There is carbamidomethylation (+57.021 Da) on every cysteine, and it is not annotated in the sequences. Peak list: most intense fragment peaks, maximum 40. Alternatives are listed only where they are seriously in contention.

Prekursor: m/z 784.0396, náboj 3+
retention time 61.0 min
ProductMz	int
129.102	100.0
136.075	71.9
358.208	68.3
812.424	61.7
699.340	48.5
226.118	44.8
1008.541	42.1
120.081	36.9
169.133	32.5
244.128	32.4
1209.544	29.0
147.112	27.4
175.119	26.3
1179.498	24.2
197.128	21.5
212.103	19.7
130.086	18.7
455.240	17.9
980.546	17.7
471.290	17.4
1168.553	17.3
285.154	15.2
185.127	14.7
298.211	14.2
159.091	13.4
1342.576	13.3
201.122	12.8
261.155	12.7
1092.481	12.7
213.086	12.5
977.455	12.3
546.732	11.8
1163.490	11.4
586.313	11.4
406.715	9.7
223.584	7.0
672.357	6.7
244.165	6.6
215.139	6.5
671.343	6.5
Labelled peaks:
147.112	y1
261.155	y2
358.208	y3
471.290	y4
586.313	y5
977.455	y8
1092.481	y9
1342.576	y11
699.340	b6
812.424	b7
406.715	b7 2+
455.240	b8 2+
1008.541	b9
129.102	y1-H2O
130.086	y1-NH3
244.128	y2-NH3
671.343	a6
980.546	a9
169.133	internal PV-CO
197.128	internal PV
212.103	internal PN
226.118	internal PQ
120.081	imm F
136.075	imm Y
Peptide call: TSRPQELPVYSDDFEDLPNK [0.99]
Elemental formula: C103H156N26O37
Calculated monoisotopic mass: 2349.1125 Da
Error: -6.6 ppm
Intensity explained: 77%
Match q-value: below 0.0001
Protein match: Histone-lysine N-methyltransferase SETD2 (Setd2, E9Q5F9)
Residues: 1168-1187
Protein's organism: Mus musculus
Measured neutral mass: 2349.097 Da

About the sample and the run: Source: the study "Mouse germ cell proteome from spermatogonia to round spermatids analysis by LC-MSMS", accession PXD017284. Material from Mus musculus was analysed. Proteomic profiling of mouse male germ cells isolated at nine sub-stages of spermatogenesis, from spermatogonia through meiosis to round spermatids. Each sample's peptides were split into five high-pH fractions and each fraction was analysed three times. Recorded for this sample: material: male germ cells; fraction: fraction 1. Proteins were subjected to digestion with trypsin. Fragmentation by HCD; spectra measured on Q Exactive HF.